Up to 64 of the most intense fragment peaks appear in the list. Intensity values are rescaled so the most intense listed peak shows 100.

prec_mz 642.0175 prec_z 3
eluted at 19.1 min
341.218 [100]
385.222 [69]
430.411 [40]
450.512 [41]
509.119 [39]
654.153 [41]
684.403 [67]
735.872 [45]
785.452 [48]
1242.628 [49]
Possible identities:
* LNLILDDGGDLTSLVHTK	very likely
Formula: C84H142N22O29
Matched intensity: 70%
Stretches of unproven order: L1-L3, L5-D6, D7-L11, S13-V15, H16-K18
Labelled peaks:
341.218 [100] (b(3))
385.222 [69] (y(3))
430.411 [40] (n/a)
450.512 [41] (n/a)
509.119 [39] (n/a)
654.153 [41] (n/a)
684.403 [67] (y(6))
735.872 [45] (y(14)++)
785.452 [48] (y(7))
1242.628 [49] (y(12))

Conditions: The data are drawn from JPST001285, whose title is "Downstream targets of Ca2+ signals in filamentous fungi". Conditions of this sample: organism: Aspergillus nidulans. The protease here was trypsin. Instrument = Q Exactive; fragmentation = HCD.